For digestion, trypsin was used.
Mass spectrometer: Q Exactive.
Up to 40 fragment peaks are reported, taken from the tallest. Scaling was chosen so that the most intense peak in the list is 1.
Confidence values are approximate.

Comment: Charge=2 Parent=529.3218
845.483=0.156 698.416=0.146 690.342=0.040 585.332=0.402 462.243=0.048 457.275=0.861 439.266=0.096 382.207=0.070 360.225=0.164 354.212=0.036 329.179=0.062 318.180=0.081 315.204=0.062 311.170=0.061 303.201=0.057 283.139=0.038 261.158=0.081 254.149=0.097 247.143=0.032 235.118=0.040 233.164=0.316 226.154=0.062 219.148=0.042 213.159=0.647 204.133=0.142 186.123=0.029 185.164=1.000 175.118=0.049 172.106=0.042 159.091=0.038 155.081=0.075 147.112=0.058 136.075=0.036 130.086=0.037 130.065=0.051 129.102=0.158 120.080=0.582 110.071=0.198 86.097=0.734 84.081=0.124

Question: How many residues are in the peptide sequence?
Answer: 11 amino acid residues.

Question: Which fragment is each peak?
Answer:
  147.112 y1
  204.133 y2
  303.201 y3
  457.275 y5
  585.332 y7
  845.483 y9
  213.159 b2
  360.225 b3
  698.416 b7
  129.102 y1-H2O
  130.086 y1-NH3
  186.123 y2-H2O
  185.164 a2
  155.081 int(PG)
  219.148 int(VF-CO)
  233.164 int(FL-CO)
  247.143 int(VF)
  254.149 int(PGV)
  261.158 int(FL)
  283.139 int(GAPG)
  311.170 int(PGVG)
  318.180 int(FLG)
  84.081 Imm-K-NH3
  86.097 Imm-L/I
  120.080 Imm-F

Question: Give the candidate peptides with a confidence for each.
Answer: LVFLGAPGVGK (0.99)

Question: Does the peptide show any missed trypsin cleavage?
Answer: It has none.

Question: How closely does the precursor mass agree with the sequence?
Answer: Using the theoretical m/z of 529.3239, one obtains an error of -3.9 ppm.

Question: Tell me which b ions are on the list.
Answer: b2, b3 and b7.

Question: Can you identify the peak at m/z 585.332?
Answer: What appears at m/z 585.332 is y7, namely the last 7 residues (GAPGVGK), charge 1+.